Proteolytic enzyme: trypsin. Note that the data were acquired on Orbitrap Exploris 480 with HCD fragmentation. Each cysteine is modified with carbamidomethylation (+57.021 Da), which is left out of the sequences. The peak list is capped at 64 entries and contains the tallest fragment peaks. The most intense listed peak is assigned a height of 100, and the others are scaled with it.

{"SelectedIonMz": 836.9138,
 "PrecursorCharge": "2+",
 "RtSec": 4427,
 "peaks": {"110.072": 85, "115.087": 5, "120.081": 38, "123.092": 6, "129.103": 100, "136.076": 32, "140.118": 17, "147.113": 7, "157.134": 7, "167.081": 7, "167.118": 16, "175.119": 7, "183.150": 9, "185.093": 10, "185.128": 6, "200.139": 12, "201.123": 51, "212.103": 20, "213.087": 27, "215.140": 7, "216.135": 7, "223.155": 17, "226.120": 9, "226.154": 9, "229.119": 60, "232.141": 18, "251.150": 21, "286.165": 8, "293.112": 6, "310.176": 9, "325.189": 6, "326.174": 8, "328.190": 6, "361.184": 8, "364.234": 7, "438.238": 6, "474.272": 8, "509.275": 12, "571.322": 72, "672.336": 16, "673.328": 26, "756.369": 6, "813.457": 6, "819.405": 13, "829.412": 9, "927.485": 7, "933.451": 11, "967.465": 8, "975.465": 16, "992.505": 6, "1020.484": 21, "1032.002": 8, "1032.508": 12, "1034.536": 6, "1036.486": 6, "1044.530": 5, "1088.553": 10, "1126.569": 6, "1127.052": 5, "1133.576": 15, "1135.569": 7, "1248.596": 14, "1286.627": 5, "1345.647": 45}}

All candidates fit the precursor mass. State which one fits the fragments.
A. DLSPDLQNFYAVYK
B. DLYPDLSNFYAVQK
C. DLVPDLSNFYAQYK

Answer: C
Matched ions (b and y): 4 for A, 2 for B and 14 for C.

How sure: confident
Peak labels: 120.081 [immonium F], 129.103 [y(1)-18], 136.076 [immonium Y], 147.113 [y(1)], 201.123 [a(2)], 229.119 [b(2)], 310.176 [y(2)], 326.174 [PDL internal], 328.190 [b(3)], 438.238 [y(3)], 509.275 [y(4)], 672.336 [y(5)], 673.328 [y(11)(2+)], 819.405 [y(6)], 933.451 [y(7)], 1020.484 [y(8)], 1133.576 [y(9)], 1248.596 [y(10)], 1345.647 [y(11)]